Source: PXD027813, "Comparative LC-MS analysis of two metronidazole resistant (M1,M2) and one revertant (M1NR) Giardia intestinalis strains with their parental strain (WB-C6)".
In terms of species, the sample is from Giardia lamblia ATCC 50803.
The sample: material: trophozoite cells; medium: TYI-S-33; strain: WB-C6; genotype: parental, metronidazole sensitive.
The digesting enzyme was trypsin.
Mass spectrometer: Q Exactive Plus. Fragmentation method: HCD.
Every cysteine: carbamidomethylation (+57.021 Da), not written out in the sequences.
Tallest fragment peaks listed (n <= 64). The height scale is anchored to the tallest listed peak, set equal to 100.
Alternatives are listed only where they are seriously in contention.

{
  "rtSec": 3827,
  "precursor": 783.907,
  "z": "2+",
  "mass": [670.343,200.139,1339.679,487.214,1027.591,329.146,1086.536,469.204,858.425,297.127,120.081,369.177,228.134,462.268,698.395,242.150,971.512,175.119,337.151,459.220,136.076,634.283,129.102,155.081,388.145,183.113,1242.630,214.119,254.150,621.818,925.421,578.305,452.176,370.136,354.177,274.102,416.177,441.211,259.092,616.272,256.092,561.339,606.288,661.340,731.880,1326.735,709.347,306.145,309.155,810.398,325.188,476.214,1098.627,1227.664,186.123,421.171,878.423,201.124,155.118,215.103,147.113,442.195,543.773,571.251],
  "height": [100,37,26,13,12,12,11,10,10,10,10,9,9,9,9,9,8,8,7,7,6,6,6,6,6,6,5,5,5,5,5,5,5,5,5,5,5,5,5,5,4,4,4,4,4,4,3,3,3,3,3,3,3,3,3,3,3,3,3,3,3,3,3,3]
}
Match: NLPGVDLCHVSSIR 50%; alternatively NIPGVDLCHVSSIR 50%
Observed mass: 1565.799 Da
Peak identities under the best match: 175.12 is y1, 462.27 is y4, 561.34 is y5, 698.40 is y6, 858.43 is y7, 971.51 is y8, 1086.54 is y9, 543.77 is y9^2+, 1242.63 is y11, 621.82 is y11^2+, 1339.68 is y12, 670.34 is y12^2+, 228.13 is b2, 325.19 is b3, 661.34 is y12-H2O^2+, 200.14 is a2, 155.08 is int. PG, 183.11 is int. SI-H2O, 201.12 is int. SI, 215.10 is int. VD, 254.15 is int. PGV, 369.18 is int. PGVD